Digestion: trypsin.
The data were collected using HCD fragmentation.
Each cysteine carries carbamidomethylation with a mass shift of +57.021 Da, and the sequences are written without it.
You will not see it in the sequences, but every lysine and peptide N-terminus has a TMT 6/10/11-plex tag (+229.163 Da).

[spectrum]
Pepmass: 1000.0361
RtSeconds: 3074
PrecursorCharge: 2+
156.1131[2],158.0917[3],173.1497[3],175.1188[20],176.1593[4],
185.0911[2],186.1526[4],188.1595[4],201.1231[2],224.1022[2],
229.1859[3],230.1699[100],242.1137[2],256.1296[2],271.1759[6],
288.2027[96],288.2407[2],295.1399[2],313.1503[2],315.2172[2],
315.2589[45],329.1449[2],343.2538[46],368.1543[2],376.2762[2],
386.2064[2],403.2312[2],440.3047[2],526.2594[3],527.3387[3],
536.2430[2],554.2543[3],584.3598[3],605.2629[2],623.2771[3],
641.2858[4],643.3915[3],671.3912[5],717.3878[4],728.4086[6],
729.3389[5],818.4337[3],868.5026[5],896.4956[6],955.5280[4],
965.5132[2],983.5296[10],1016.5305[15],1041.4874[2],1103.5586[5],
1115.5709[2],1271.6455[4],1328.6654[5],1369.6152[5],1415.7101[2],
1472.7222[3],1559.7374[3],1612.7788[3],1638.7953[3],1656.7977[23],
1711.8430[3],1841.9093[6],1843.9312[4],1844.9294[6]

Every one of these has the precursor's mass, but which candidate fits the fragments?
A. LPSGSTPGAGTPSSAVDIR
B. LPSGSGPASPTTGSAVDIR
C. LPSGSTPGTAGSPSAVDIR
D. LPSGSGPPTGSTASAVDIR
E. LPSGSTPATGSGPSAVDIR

B: LPSGSGPASPTTGSAVDIR. Matched b and y ions per candidate: 14 for A, 22 for B, 14 for C, 16 for D and 14 for E.

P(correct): 99%
Peak labels:
| m/z | ion |
|---|---|
| 175.1188 | y1 |
| 288.2027 | y2 |
| 403.2312 | y3 |
| 717.3878 | y7 |
| 818.4337 | y8 |
| 1016.5305 | y10 |
| 1103.5586 | y11 |
| 1271.6455 | y13 |
| 1328.6654 | y14 |
| 1415.7101 | y15 |
| 1472.7222 | y16 |
| 1559.7374 | y17 |
| 1656.7977 | y18 |
| 343.2538 | b1 |
| 440.3047 | b2 |
| 527.3387 | b3 |
| 584.3598 | b4 |
| 671.3912 | b5 |
| 728.4086 | b6 |
| 896.4956 | b8 |
| 983.5296 | b9 |
| 1711.8430 | b17 |
| 158.0917 | y1-NH3 |
| 271.1759 | y2-NH3 |
| 386.2064 | y3-NH3 |
| 1638.7953 | y18-H2O |
| 965.5132 | b9-H2O |
| 315.2589 | a1 |
| 643.3915 | a5 |
| 868.5026 | a8 |
| 185.0911 | internal-PS |
| 224.1022 | internal-PSG-H2O |
| 242.1137 | internal-PSG |
| 256.1296 | internal-PAS |
| 313.1503 | internal-SGPA |
| 329.1449 | internal-PSGS |
| 230.1699 | cleaved tag |